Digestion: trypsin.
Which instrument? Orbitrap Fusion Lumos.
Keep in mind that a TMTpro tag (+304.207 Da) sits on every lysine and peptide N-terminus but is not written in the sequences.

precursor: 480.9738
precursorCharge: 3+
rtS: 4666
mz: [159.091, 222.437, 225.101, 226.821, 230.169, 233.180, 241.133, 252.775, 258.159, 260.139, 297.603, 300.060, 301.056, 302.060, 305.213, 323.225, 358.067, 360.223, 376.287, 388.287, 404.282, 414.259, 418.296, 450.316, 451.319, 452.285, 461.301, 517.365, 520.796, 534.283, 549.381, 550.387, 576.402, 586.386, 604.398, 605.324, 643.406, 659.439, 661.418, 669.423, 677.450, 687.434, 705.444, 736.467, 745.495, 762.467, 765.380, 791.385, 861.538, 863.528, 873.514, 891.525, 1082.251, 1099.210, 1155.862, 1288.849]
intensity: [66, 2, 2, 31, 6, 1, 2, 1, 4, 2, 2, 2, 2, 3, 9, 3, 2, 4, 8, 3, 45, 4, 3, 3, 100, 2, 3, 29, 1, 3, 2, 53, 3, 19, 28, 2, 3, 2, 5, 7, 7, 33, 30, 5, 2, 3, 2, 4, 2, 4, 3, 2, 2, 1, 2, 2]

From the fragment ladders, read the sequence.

With m/z 480.9738 and charge 3+, the precursor has a neutral mass of 1439.900 Da.

From the C-terminus, the y series, with water plus one proton (19.018) as its origin:
y1 451.319: +432.301 = K(+304.21)
y2 550.387: +99.068 = V
y3 736.467: +186.080 = W
Last y -> MH+ (whole peptide): 704.44 = a stretch that the mass alone does not identify

The b ladder begins at 1.007 (a proton) and is read from the N-terminus:
b1 404.282: +403.275 = V with the terminal +304.21
b2 517.365: +113.083 = L/I
b3 604.398: +87.033 = S
b4 705.444: +101.046 = T
b5 891.525: +186.081 = W
Step from the last b ion to MH+ less water: 531.37 = a gap that fits K(+304.21) + V (order open)

Peptide: VLSTWVK | calculated mass: 1439.900 Da. The ladders do not distinguish L from I.

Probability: 98%
Peak annotations: imm(W) = 159.091; cleaved tag = 305.213; y3-NH3^2 = 360.223; a1 = 376.287; b1 = 404.282; y1 = 451.319; b2 = 517.365; y2 = 550.387; a3 = 576.402; b3-H2O = 586.386; b3 = 604.398; a4 = 677.450; b4-H2O = 687.434; b4 = 705.444; y3 = 736.467; a5 = 863.528; b5-H2O = 873.514; b5 = 891.525